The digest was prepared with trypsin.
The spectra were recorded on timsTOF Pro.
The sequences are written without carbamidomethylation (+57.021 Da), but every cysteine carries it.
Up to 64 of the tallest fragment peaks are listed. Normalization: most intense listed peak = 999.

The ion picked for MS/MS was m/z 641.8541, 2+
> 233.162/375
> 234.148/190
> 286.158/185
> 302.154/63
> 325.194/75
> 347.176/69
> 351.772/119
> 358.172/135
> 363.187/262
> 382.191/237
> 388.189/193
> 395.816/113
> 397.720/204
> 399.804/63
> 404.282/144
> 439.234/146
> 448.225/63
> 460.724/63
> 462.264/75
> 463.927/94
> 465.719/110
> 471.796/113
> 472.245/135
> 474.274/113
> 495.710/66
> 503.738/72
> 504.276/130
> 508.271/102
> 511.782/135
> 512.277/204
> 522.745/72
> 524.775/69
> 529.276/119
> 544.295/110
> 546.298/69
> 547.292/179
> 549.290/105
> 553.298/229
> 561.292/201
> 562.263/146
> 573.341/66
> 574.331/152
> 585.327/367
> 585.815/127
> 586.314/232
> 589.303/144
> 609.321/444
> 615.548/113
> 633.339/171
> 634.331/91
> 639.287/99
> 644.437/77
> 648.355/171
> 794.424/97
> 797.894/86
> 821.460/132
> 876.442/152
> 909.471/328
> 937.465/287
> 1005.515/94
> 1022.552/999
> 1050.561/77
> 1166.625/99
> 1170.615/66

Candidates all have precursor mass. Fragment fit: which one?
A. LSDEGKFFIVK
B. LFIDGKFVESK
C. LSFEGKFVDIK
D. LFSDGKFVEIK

Choice B, LFIDGKFVESK.

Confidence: 0.99
Ions assigned:
| m/z | ion |
|---|---|
| 233.162 | a2 |
| 234.148 | y2 |
| 363.187 | y3 |
| 397.720 | y7^2 |
| 462.264 | y4 |
| 511.782 | y9^2 |
| 546.298 | b5 |
| 609.321 | y5 |
| 633.339 | prec-17^2 |
| 821.460 | b7 |
| 909.471 | y8 |
| 1005.515 | y9-17 |
| 1022.552 | y9 |